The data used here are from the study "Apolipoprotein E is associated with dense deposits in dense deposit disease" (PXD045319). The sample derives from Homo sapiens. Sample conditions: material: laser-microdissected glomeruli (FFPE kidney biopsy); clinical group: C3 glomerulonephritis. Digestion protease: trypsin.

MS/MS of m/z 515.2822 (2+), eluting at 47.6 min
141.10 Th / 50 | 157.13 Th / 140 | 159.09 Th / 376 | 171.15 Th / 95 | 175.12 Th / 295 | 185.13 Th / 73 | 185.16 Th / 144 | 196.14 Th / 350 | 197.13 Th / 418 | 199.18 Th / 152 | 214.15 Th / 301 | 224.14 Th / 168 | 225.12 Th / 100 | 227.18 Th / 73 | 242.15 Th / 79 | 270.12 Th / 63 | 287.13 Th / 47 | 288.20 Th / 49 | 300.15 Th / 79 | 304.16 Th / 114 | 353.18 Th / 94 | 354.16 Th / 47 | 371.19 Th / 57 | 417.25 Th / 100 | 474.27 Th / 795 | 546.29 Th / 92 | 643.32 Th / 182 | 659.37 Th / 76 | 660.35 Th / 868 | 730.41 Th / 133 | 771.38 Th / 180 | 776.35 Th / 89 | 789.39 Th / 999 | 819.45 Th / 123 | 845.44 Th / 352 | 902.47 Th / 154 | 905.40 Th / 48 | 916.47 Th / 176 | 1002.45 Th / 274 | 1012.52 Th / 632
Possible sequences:
1. LADALQ(+0.98)ELR | almost certain
Modified residues: deamidation on Q6 | Theoretical neutral mass: 1028.5502 Da | Precursor mass error: -0.4 ppm | Bonds covered: 8 of 8 | Measured neutral mass: 1028.550 Da | Order not shown by the fragments: none
Fragment matches: 845.44 [y7], 175.12 [y1], 916.47 [y8], 157.13 [a2], 730.41 [y6], 417.25 [y3], 353.18 [b4-H2O], 546.29 [y4], 300.15 [b3], 659.37 [y5], 185.13 [b2], 371.19 [b4], 288.20 [y2]